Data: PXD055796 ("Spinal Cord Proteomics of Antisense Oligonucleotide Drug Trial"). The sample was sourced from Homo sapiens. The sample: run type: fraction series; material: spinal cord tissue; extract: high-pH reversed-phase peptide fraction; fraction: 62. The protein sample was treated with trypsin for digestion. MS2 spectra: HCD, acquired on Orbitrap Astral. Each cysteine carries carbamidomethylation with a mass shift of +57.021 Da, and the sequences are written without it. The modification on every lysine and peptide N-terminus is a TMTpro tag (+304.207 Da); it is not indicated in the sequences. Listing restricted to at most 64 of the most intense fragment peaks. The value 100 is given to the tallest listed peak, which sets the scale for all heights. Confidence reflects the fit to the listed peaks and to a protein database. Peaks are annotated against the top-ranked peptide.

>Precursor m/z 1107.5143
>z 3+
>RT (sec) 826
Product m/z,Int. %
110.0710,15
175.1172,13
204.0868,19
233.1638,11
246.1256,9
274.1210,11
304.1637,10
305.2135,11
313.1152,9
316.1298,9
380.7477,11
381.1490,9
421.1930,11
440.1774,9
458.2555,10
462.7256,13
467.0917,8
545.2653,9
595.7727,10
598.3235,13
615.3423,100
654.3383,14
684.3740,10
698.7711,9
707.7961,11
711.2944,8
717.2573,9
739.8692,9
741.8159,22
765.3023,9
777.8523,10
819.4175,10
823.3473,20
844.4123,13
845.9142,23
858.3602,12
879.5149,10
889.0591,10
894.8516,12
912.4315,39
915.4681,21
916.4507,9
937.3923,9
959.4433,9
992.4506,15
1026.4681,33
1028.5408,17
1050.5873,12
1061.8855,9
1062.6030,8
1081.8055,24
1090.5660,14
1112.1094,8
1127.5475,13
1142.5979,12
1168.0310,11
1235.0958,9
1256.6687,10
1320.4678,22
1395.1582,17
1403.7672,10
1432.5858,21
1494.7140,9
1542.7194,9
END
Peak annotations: y1 (175.12) | y2 (304.16) | y5 (615.34) | y7 (844.41) | y8 (915.47) | y9 (1028.54) | y10 (1142.60) | b3 (654.34) | b5 (912.43) | b6 (1026.47) | b10 (1432.59) | y5-NH3 (598.32) | internal CLF (421.19) | tag ion (305.21)
Sequences that fit:
* SDFEENGSM(ox)DNVCLFLNLANDPTIER [0.90]
PTMs: oxidation on M9
Molecular formula: C134[13C]7H219N35[15N]2O51S2
Calculated mass: 3319.5298 Da
Bonds covered: 11 of 25
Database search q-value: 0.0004
Organism: Homo sapiens
Neutral mass: 3319.521 Da
Residues the ladder does not order: S1-F3, G7-D10, N11-L16, N20-D21, P22-I24